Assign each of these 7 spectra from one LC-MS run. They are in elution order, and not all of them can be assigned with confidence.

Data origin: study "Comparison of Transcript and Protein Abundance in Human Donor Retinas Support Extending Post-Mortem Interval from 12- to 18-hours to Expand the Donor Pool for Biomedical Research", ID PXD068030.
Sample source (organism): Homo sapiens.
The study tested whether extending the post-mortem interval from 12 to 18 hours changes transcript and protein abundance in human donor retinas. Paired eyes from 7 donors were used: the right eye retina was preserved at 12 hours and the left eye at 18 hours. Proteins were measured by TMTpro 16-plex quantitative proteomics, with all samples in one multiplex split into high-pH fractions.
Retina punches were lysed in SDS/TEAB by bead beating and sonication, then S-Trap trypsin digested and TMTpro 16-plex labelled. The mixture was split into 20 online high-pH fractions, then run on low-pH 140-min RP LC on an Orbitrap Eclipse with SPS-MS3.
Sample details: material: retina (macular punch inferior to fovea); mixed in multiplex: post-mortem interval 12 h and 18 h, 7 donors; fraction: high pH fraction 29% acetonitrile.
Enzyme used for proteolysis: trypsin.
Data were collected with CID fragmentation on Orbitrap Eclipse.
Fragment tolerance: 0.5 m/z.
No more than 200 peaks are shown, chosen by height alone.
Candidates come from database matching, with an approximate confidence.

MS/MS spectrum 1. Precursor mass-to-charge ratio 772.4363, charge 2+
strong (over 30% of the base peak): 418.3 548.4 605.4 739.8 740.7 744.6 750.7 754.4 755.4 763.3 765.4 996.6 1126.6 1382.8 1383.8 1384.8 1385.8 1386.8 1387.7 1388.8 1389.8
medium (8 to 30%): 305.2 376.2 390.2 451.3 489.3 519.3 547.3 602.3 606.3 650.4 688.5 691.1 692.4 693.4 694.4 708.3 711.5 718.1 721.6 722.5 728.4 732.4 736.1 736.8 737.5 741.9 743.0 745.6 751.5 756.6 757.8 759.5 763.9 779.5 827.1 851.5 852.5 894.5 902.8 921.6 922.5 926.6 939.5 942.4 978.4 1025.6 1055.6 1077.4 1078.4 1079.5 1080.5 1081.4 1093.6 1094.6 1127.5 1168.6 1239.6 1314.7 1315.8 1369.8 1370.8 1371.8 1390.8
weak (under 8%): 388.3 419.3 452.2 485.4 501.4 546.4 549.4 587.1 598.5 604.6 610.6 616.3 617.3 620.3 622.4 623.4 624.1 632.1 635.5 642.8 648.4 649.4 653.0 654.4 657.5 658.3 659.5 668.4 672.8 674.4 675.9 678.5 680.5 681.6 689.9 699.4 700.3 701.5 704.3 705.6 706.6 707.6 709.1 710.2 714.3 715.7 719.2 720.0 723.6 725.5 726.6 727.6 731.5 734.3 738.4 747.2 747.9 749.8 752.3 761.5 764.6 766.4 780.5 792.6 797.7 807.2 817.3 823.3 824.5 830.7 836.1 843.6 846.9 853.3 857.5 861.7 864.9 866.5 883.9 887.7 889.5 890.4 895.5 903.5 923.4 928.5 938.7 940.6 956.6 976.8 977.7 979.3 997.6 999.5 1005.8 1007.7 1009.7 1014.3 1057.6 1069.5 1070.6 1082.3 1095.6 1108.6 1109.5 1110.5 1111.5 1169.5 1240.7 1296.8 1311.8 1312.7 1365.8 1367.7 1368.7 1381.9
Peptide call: [+304.2071]-LTMDSSGPK[+304.2071]
How sure: 0.99
Calculated mass: 1542.8573 Da | Matched intensity: 25% | Bonds covered: 8 of 8 | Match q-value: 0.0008 | Precursor neutral mass: 1542.858 Da
Marked peaks: a1 or y5++ 390.2, b1 418.3, b1 13C 419.3, y1 451.3, y1 13C 452.2, b2-H2O 501.4, b2 519.3, y2 548.4, y2 13C 549.4, y3 605.4, y3 13C 606.3, a3 622.4, b3 650.4, y4-H2O 674.4, y4 692.4, y4 13C 693.4, y5-H2O 761.5, p-H2O++ 763.3, b4 765.4, b4 13C 766.4, y5 779.5, y5 13C 780.5, b5 852.5, y6 894.5, y6 13C 895.5, b6 939.5, b6 13C 940.6, b7-H2O 978.4, b7-H2O 13C 979.3, b7 996.6, b7 13C 997.6, y7 1025.6, b8 1093.6, y8 1126.6, y8 13C 1127.5

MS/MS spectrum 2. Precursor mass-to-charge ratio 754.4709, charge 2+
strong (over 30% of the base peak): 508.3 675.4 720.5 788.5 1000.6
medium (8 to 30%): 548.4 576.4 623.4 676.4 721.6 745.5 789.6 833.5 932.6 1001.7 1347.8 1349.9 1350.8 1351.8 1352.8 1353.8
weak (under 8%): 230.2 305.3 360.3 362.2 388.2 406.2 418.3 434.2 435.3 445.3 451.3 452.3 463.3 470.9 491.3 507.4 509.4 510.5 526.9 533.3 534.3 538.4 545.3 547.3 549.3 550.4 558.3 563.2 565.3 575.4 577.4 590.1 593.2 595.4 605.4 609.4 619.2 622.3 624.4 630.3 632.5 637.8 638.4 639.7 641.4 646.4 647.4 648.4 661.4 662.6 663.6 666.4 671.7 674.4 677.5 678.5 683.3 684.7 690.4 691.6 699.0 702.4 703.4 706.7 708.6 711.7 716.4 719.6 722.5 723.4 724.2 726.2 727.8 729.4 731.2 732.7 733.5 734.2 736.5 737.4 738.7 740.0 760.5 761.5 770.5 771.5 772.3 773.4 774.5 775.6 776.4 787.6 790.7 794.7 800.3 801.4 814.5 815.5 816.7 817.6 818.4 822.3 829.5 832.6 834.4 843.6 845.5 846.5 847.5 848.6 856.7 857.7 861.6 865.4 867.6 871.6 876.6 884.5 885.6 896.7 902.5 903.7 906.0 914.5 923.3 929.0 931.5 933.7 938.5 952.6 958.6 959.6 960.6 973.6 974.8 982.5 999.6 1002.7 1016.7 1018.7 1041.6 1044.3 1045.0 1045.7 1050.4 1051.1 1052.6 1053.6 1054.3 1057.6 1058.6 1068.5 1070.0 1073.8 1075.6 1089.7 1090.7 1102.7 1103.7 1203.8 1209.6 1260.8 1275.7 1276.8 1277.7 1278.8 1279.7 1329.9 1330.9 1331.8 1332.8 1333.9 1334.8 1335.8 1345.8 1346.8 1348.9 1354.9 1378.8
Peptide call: [+304.2071]-TGIVLPN[+0.9840]GK[+304.2071]
How sure: 0.99
Calculated mass: 1506.9267 Da | Matched intensity: 66% | Bonds covered: 8 of 8 | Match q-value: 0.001 | Precursor neutral mass: 1506.927 Da
Marked peaks: b1 406.2, y1 451.3, y1 13C 452.3, b2 463.3, y2 508.3, y2 13C 509.4, a3 548.4, b3 576.4, b3 13C 577.4, y3 623.4, y3 13C 624.4, a4 647.4, b4 675.4, b4 13C 676.4, y4-H2O 702.4, y4-H2O 13C 703.4, y4 720.5, y4 13C 721.6, p-H2O++ 745.5, b5 788.5, b5 13C 789.6, y5-H2O 815.5, y5 833.5, y5 13C 834.4, b6 885.6, y6 932.6, y6 13C 933.7, b7 1000.6, b7 13C 1001.7, b8 1057.6, b8 13C 1058.6, y8 1102.7, y8 13C 1103.7

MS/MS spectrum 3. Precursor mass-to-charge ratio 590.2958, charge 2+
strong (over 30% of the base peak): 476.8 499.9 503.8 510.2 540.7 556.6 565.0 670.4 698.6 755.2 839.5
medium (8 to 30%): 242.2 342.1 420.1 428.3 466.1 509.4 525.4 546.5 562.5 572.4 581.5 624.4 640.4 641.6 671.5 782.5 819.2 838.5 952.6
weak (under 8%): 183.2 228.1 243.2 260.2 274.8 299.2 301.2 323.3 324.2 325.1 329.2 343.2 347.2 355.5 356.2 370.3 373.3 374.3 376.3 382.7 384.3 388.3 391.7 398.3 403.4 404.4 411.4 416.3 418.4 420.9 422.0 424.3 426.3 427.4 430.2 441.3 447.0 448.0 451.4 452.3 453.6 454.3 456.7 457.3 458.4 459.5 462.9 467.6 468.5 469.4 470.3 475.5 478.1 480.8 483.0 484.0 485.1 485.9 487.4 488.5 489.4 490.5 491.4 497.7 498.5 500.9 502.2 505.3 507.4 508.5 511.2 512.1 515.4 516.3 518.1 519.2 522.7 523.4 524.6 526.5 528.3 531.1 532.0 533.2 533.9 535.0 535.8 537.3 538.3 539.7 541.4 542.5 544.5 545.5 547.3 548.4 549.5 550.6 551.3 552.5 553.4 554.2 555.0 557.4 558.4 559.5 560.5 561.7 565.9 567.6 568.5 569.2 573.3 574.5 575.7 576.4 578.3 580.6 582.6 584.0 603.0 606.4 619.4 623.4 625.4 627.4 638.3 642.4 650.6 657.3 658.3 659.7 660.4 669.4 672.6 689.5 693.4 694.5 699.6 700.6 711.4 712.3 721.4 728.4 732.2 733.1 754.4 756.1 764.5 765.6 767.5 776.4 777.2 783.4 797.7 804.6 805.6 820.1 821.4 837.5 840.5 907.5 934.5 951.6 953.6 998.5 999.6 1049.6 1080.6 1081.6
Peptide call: no peptide assigned
Precursor neutral mass: 1178.577 Da

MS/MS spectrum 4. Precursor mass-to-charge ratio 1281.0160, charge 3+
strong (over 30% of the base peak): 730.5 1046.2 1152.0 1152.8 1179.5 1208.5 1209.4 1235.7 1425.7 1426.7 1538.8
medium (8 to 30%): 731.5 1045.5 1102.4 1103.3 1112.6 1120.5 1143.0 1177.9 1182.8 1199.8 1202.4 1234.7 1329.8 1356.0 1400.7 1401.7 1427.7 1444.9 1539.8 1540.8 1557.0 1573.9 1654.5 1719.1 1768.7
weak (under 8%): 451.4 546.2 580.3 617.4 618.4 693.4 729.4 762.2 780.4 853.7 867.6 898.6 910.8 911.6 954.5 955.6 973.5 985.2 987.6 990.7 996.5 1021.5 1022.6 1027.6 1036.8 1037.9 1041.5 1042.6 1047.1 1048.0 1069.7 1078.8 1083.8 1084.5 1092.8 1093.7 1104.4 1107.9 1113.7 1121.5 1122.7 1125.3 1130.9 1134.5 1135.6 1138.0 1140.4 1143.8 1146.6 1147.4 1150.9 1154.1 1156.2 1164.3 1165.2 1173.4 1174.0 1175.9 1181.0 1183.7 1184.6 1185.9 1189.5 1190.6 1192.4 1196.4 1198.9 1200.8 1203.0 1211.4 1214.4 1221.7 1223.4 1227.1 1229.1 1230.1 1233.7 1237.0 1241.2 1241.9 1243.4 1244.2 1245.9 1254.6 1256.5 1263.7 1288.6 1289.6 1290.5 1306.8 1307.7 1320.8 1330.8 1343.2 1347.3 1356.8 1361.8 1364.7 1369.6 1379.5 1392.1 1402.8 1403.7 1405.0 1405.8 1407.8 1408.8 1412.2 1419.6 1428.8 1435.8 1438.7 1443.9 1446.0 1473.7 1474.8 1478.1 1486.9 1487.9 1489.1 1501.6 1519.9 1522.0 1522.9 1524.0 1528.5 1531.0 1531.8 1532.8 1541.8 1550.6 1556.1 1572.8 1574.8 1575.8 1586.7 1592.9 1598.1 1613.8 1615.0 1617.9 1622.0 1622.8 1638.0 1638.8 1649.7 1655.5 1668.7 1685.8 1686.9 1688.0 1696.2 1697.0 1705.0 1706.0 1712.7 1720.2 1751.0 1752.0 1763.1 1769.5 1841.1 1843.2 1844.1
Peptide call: [+304.2071]-LQALPAGQVFNSSSGTQ[+0.9840]VLVIPSQDDHVLEVSVT
How sure: 0.60
Could also be: [+304.2071]-LQALPAGQVFN[+0.9840]SSSGTQVLVIPSQDDHVLEVSVT (0.15); [+304.2071]-LQALPAGQ[+0.9840]VFNSSSGTQVLVIPSQDDHVLEVSVT (0.05)
Precursor neutral mass: 3840.026 Da
Marked peaks (top candidate): b3 617.4, b4 730.5, b4 13C 731.5, b6 898.6, b18++ 1046.2, b19++ 1102.4, y21++ 1112.6, b20++ 1152.0, b9 1182.8, b9 13C 1183.7, y23++ or b21-H2O++ 1199.8, b21++ 1208.5, b10 1329.8, b10 13C 1330.8, b24-H2O++ 1356.0, y13 1425.7, y13 13C 1426.7, b12 1531.0, b12 13C 1531.8, y14 1538.8, y14 13C 1539.8, b13 1617.9, b29++ 1654.5, b30++ 1719.1, y16 1751.0, b31++ 1768.7

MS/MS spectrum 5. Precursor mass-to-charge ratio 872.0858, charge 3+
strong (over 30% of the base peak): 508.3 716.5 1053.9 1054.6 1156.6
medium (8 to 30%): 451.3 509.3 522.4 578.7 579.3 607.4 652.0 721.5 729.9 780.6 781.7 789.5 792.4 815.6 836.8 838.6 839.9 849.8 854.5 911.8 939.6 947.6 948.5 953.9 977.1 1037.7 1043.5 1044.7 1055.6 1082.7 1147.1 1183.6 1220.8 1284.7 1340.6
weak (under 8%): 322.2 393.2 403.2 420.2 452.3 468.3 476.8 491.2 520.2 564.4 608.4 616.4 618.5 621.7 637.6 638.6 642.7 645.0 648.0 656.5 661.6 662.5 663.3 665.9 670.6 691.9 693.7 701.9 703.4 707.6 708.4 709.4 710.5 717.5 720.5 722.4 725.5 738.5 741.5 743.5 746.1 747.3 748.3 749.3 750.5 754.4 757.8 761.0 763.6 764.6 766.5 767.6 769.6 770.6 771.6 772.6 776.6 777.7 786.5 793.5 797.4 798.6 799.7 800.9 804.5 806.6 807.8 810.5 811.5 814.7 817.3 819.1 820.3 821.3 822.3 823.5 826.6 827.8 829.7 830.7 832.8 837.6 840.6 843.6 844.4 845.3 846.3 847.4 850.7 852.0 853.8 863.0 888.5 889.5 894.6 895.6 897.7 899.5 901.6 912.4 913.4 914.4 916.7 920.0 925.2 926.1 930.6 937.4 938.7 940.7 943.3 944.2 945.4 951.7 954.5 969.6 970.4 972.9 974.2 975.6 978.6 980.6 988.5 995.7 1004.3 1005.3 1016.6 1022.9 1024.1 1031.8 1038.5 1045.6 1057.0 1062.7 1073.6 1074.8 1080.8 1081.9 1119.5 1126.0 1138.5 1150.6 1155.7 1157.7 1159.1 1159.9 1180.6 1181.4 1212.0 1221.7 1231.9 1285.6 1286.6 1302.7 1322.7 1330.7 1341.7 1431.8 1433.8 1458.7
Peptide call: [+304.2071]-YGMNC[+57.0215]LIQFEDFANVN[+0.9840]AFR
How sure: 0.95
Calculated mass: 2613.2317 Da | Matched intensity: 39% | Bonds covered: 14 of 18 | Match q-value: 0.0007 | Precursor neutral mass: 2613.236 Da
Marked peaks: y2 322.2, y3 393.2, b1 468.3, y4 508.3, y4 13C 509.3, b6++ 522.4, y5 607.4, y5 13C 608.4, b9++ 716.5, y6 721.5, y6 13C 722.4, y12++ 729.9, y7 792.4, y7 13C 793.5, b11++ 838.6, y8 939.6, y8 13C 940.7, b13++ 947.6, b6 1043.5, b6 13C 1044.7, b15++ 1053.9, y9 1054.6, y9 13C 1055.6, b17++ 1147.1, b7 1156.6, b7 13C 1157.7, y10 1183.6, b18++ 1220.8, b8 1284.7, b8 13C 1285.6, y11 1330.7, b9 1431.8, y12 1458.7

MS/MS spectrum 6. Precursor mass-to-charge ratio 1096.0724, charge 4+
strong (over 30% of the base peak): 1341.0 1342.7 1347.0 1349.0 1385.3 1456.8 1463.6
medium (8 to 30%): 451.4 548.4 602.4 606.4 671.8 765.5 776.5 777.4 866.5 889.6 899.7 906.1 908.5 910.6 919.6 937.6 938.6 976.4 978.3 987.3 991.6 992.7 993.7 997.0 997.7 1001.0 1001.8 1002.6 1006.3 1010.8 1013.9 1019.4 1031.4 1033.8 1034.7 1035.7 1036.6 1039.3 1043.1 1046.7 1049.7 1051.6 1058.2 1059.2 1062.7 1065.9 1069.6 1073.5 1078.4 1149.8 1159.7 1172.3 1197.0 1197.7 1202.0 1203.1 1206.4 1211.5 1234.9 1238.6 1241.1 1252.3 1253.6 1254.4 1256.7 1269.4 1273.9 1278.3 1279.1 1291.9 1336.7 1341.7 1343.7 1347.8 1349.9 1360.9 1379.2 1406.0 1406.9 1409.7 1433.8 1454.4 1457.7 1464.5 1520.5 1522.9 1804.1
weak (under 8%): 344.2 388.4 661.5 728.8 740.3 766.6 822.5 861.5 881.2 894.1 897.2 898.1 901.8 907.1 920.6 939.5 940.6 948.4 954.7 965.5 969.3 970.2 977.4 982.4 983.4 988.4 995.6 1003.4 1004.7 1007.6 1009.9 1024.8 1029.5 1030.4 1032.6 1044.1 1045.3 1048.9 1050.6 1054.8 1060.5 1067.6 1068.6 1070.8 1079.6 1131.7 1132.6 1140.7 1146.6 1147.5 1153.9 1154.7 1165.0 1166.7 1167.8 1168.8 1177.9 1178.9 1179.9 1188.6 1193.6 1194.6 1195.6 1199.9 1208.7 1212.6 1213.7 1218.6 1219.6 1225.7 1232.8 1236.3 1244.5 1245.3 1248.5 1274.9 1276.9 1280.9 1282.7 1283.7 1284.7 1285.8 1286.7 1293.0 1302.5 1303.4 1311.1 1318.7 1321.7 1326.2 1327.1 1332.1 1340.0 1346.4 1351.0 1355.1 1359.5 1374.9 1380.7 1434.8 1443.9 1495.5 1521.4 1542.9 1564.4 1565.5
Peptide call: [+304.2071]-LALYTAC[+57.0215]GGMNPQEC[+57.0215]LPVILDVGTENEELLK[+304.2071]DPL
How sure: 0.90
Calculated mass: 4380.2552 Da | Matched intensity: 18% | Bonds covered: 16 of 33 | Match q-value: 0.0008 | Precursor neutral mass: 4380.260 Da
Marked peaks: y3 344.2, b3 602.4, b4 765.5, b4 13C 766.6, y4 776.5, y4 13C 777.4, b5 866.5, y5 889.6, b6-H2O 919.6, b6-H2O 13C 920.6, b6 937.6, b6 13C 938.6, y6 1002.6, y6 13C 1003.4, y18++ 1149.8, b8 1154.7, y19++ 1206.4, b9 1211.5, b9 13C 1212.6, b10 1342.7, b10 13C 1343.7, b22++ 1360.9, y9 1374.9, b11 1456.8, b11 13C 1457.7, y23++ 1463.6, y24++ 1520.5

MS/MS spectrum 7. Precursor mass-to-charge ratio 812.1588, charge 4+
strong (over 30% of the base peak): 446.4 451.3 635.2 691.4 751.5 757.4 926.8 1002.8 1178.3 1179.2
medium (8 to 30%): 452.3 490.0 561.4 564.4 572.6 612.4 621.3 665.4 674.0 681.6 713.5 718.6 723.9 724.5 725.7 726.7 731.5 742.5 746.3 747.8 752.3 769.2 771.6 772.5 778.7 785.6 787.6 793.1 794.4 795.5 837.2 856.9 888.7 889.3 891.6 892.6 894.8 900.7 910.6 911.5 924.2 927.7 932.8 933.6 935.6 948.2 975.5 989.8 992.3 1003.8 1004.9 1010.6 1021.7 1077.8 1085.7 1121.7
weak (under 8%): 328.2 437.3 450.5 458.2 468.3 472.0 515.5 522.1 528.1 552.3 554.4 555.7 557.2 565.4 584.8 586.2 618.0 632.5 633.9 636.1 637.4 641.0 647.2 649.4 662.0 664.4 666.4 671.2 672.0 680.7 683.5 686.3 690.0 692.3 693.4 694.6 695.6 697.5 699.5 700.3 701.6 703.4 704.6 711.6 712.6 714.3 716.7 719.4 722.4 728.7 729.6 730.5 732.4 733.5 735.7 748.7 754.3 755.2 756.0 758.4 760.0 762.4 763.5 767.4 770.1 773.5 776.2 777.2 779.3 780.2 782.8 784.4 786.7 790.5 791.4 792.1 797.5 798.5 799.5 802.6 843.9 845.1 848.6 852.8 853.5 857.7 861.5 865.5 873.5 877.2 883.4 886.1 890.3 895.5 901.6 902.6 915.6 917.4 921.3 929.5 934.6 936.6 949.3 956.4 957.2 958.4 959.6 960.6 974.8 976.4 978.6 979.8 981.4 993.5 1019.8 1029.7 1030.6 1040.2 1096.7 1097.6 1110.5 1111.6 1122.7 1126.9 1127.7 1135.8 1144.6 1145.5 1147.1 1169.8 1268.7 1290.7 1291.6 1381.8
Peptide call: [+304.2071]-PAVEAYGEFLC[+57.0215]MFEENYPETLK[+304.2071]
How sure: 0.99
Calculated mass: 3244.5958 Da | Matched intensity: 24% | Bonds covered: 12 of 21 | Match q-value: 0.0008 | Precursor neutral mass: 3244.606 Da
Marked peaks: y5++ 446.4, y1 451.3, y1 13C 452.3, y2 564.4, y2 13C 565.4, y3 665.4, y3 13C 666.4, b10++ 691.4, b11++ 771.6, y10++ 787.6, y4 794.4, y4 13C 795.5, b12++ 837.2, y5 891.6, y5 13C 892.6, b13++ 910.6, b6 935.6, b6 13C 936.6, y13++ 989.8, b8 1121.7, b8 13C 1122.7, b17++ 1178.3, b9 1268.7, b10 1381.8